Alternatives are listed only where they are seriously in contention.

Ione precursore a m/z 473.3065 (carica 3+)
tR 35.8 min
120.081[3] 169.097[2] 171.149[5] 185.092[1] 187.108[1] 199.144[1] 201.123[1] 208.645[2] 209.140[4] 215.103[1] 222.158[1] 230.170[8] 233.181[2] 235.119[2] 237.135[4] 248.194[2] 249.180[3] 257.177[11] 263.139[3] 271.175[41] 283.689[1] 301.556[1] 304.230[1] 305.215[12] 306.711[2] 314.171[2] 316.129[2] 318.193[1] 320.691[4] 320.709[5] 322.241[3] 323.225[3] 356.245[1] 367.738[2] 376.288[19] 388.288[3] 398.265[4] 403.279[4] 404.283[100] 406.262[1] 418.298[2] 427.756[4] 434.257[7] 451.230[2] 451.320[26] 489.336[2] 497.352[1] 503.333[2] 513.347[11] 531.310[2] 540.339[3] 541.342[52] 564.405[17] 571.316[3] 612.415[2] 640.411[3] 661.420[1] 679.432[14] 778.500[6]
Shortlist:
- (tmtpro)-VHVVDLK(tmtpro) - firm, 99%
Elemental formula: C53[13C]14H114N12[15N]4O16 | Calculated mass: 1416.8950 Da | Share of listed intensity explained: 78% | Bonds covered: 6 of 6 | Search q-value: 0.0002 | Measured neutral mass: 1416.898 Da | Residues the ladder does not order: none
Fragment annotation: internal VV-28 = 171.149; internal VD-28 = 187.108; internal VV = 199.144; internal HV-28 = 209.140; internal VD = 215.103; internal HV = 237.135; b2^2+ = 271.175; whole tag = 305.215; internal VVD = 314.171; b3^2+ = 320.709; a1 = 376.288; b1 = 404.283; b5^2+ = 427.756; internal HVVD = 451.230; y1 = 451.320; a2 = 513.347; b2 = 541.342; y2 = 564.405; a3 = 612.415; b3 = 640.411; y3-18 = 661.420; y3 = 679.432; y4 = 778.500

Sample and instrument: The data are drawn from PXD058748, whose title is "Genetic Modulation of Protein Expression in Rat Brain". Species: Rattus norvegicus. The sample: material: whole brain. The peptides come from proteins digested with trypsin. The spectra come from Orbitrap Fusion, and fragmentation was by HCD.